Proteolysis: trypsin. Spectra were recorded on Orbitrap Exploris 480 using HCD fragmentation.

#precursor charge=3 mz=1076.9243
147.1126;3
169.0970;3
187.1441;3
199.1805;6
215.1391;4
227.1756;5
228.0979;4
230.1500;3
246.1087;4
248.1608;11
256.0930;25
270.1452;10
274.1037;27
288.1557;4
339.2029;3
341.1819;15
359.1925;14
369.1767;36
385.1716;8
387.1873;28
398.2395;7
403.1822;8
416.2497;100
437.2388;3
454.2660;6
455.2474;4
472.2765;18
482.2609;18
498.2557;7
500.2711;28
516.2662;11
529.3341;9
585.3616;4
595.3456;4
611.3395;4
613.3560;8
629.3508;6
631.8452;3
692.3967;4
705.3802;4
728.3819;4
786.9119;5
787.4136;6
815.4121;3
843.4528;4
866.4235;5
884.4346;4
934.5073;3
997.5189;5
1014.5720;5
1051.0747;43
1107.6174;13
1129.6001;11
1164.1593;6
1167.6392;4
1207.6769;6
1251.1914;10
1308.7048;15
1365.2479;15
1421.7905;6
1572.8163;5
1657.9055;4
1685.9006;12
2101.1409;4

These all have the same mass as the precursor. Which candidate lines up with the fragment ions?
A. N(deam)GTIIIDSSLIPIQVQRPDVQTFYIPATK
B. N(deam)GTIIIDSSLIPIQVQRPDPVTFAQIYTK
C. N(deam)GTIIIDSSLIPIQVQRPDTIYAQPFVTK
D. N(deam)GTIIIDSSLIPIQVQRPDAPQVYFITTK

A; N(deam)GTIIIDSSLIPIQVQRPDVQTFYIPATK.

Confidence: secure, 99%
Annotation: 416.25 -> y4; 1051.07 -> y18^2; 369.18 -> b4-H2O; 387.19 -> b4; 500.27 -> b5; 274.10 -> b3; 256.09 -> b3-H2O; 482.26 -> b5-H2O; 472.28 -> a5; 1365.25 -> y24^2; 1308.70 -> y23^2; 359.19 -> a4; 1107.62 -> y19^2; 248.16 -> y2; 1251.19 -> y22^2; 270.15 -> internal PAT; 529.33 -> y5; 613.36 -> b6; 403.18 -> internal IDSS; 398.24 -> y4-H2O; 1421.79 -> y25^2; 1207.68 -> y21^2; 787.41 -> a8; 1164.16 -> y20^2; 199.18 -> internal II-CO; 997.52 -> b10-H2O; 227.18 -> internal II; 884.43 -> b9-H2O; 692.40 -> y6; 2101.14 -> y18; 288.16 -> internal SSL; 215.14 -> internal TI; 585.36 -> a6; 728.38 -> b7; 246.11 -> a3; 595.35 -> b6-H2O; 1167.64 -> y10; 339.20 -> internal PIQ; 169.10 -> internal PA; 187.14 -> internal TI-CO; 230.15 -> y2-H2O; 147.11 -> y1; 815.41 -> b8